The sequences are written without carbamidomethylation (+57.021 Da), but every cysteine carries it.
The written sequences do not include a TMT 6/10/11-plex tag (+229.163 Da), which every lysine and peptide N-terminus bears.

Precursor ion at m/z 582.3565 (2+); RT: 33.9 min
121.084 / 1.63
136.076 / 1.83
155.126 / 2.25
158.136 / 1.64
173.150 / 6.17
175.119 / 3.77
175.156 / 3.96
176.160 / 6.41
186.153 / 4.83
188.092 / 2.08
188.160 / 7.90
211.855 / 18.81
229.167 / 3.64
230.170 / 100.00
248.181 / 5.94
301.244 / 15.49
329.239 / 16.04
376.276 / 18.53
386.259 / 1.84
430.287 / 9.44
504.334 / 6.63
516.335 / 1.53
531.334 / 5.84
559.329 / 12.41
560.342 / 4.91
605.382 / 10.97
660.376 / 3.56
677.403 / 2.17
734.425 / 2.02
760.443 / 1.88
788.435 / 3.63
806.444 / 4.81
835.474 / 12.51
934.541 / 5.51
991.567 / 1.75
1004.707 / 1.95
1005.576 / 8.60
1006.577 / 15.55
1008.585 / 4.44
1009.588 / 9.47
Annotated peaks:
230.170  cleaved tag
376.276  y1
329.239  b1
301.244  a1
835.474  y6
430.287  b2
788.435  b6
660.376  y4-NH3
677.403  y4
734.425  y5
760.443  a6
First choice: VTGN(deam)VSK (prob. 0.60)
Neutral mass: 1162.698 Da

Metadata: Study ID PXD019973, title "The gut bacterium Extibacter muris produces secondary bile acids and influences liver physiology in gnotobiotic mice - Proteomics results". Taxon: Mus musculus. Recorded for this sample: material: liver. Digestion protease: trypsin. The experiment used Q Exactive HF as its mass spectrometer.